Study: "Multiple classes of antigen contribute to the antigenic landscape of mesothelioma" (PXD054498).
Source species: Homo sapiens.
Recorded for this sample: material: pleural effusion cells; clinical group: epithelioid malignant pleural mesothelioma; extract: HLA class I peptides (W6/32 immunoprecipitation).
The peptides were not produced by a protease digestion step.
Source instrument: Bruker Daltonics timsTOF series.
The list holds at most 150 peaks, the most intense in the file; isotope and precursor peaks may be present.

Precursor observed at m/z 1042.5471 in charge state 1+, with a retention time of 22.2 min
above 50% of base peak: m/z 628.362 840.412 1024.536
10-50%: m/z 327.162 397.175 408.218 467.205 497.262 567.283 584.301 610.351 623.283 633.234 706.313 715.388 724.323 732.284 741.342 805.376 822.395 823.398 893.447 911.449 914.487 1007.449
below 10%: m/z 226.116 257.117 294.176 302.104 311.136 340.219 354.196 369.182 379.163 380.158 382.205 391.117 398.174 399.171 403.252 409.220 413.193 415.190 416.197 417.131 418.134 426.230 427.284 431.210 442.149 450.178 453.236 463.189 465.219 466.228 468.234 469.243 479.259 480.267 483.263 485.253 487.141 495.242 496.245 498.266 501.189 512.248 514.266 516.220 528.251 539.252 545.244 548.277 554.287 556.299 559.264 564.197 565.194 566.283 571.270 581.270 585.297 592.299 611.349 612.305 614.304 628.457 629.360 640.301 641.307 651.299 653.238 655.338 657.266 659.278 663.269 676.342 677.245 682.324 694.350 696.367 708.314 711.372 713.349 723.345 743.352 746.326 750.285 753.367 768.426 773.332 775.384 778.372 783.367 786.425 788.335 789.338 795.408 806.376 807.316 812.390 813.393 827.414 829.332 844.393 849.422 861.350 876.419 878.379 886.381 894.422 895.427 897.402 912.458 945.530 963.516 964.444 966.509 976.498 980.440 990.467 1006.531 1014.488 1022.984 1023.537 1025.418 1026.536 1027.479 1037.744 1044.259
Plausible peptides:
1) QQASPQTVAL (99%)
PTMs: none; Chemical formula: C44H75N13O16; Error: -5.4 ppm; Backbone bonds with an ion: 9 of 9; Protein match: E1A-binding protein p400 (EP400, Q96L91); Precursor neutral mass: 1041.540 Da
Assignments:
403.25	y4
628.36	y6
715.39	y7
786.43	y8
914.49	y9
257.12	b2
415.19	b4
512.25	b5
640.30	b6
741.34	b7
840.41	b8
911.45	b9
610.35	y6-H2O
768.43	y8-H2O
623.28	b6-NH3
723.35	b7-H2O
724.32	b7-NH3
822.40	b8-H2O
893.45	b9-H2O
894.42	b9-NH3
612.31	a6
713.35	a7
1024.54	precursor-H2O
226.12	internal-PQ
327.16	internal-PQT
426.23	internal-PQTV
497.26	internal-PQTVA
498.27	internal-PQTVA M+1
611.35	y6-H2O M+1
629.36	y6 M+1
641.31	b6 M+1
823.40	b8-H2O M+1
912.46	b9 M+1